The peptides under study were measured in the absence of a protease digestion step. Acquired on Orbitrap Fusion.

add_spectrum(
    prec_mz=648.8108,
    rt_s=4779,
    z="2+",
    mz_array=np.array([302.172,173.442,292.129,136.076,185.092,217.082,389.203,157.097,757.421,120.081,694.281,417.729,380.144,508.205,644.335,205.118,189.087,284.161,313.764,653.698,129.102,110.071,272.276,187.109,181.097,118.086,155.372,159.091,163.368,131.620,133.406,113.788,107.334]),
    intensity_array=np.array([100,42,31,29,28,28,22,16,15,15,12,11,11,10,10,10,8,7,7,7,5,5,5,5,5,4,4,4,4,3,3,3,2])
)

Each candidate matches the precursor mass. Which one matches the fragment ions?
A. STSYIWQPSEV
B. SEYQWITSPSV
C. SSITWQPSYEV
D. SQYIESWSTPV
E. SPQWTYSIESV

Answer B: SEYQWITSPSV. The matched b and y ions number 2 for A, 8 for B, 2 for C, 1 for D and 3 for E.

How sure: 99%
Peaks accounted for: 118.086 is y1; 136.076 is imm. Y; 157.097 is SP-28 internal; 159.091 is imm. W; 185.092 is SP internal; 187.109 is y2-18; 189.087 is a2; 205.118 is y2; 217.082 is b2; 284.161 is y3-18; 292.129 is YQ internal; 302.172 is y3; 380.144 is b3; 389.203 is y4; 508.205 is b4; 694.281 is b5